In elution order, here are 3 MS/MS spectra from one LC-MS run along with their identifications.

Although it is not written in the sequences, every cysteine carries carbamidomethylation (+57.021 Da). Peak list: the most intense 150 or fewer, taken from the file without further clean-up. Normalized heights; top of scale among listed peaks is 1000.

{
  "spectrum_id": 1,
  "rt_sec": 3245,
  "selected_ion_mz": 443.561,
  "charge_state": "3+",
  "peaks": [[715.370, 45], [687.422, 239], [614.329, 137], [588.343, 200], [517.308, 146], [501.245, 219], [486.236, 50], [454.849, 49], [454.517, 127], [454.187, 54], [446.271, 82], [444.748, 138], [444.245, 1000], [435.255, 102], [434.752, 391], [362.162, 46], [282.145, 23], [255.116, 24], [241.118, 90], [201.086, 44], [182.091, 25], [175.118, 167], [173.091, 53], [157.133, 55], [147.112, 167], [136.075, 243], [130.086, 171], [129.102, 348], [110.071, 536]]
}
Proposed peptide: RASGNQTLYYR
P(correct): 99%
Intensity explained: 17%; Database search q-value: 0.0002
Fragment matches:
imm. Y: 136.08
y1: 175.12
b5: 486.24
y3: 501.25
y4: 614.33
y5: 715.37

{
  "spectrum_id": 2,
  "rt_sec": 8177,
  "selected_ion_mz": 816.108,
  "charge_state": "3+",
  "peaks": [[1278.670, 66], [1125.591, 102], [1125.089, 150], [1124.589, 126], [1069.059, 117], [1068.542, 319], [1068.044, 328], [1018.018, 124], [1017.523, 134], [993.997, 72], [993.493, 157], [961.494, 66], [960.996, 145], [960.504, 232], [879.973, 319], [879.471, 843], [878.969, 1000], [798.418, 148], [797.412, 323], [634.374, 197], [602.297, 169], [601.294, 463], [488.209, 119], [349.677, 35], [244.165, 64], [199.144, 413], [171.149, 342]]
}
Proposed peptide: VVITNYPEGQVEQLELPRHPK
P(correct): 90%
Intensity explained: 71%; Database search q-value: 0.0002
Fragment matches:
a2: 171.15
b2: 199.14
y2: 244.17
y5: 634.37
y15++: 878.97
y15++ isotope: 879.47
y15++ 2nd isotope: 879.97
y16++: 960.50
y17++: 1017.52
y17++ isotope: 1018.02
y18++: 1068.04
y18++ isotope: 1068.54
y19++: 1124.59
y19++ isotope: 1125.09
y19++ 2nd isotope: 1125.59

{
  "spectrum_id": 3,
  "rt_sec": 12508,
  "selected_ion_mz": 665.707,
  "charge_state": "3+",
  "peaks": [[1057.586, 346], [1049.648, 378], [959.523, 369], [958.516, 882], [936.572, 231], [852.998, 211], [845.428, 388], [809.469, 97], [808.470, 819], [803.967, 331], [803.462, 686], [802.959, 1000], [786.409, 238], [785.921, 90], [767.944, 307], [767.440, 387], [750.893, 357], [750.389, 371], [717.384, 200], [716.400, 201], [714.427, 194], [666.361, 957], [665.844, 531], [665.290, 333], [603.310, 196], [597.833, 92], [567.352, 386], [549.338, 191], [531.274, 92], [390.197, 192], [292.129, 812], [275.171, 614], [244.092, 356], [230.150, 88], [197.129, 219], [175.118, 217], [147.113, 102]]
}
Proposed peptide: SGFVAGDAQIIKPFLLYR
P(correct): 90%
Intensity explained: 42%; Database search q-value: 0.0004
Fragment matches:
y1: 175.12
internal AGD: 244.09
b3: 292.13
y13++: 767.44
y13++ isotope: 767.94
y14++: 802.96
y14++ isotope: 803.46
y14++ 2nd isotope: 803.97
y6: 808.47
y6 isotope: 809.47
y7: 936.57
y8: 1049.65

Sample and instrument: Taxonomy: Pseudomonas putida KT2440. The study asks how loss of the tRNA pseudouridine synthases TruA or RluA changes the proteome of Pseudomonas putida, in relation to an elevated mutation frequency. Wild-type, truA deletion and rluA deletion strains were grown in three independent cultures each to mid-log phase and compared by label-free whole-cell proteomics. The sample: strain: PaW85 (KT2440 isogenic); material: whole cells; genotype: wild type; medium: M9 glucose + casamino acids; time: mid-log phase. Digestion: trypsin. Recorded on LTQ Orbitrap XL.